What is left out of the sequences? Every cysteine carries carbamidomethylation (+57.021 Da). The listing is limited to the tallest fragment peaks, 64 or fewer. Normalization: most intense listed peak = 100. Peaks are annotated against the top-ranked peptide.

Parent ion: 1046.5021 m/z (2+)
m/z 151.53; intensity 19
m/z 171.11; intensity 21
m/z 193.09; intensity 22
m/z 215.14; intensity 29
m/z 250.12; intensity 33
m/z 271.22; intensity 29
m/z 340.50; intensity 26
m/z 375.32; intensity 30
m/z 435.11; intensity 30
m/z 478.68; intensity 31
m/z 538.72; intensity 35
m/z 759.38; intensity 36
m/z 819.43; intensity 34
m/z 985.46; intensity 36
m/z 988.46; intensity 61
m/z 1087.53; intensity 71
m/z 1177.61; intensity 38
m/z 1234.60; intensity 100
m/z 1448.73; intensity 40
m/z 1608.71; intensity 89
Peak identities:
- GL internal, 171.11
- a2, 215.14
- y7, 759.38
- y9, 988.46
- y10, 1087.53
- y11, 1234.60
- b15, 1608.71
Proposed peptide: ELAGLCDVFVNDAFGTAHR
Certainty: fairly high, 90%
Precursor mass error: +2.5 ppm
Explained intensity: 50%
Protein's organism: Anaerostipes caccae
Residues the ladder does not order: E1-V8, N11-D12, A13-G15, T16-R19

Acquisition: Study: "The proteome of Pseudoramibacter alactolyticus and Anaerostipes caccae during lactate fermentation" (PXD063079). Species listed for the study: Anaerostipes caccae and Pseudoramibacter alactolyticus. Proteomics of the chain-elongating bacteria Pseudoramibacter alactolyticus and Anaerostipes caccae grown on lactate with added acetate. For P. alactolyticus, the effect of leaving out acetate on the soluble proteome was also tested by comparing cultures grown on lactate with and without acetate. Recorded for this sample: material: cells; time: mid-exponential phase. Peptides were produced with trypsin as the protease. Instrument: Q Exactive (fragmentation by HCD).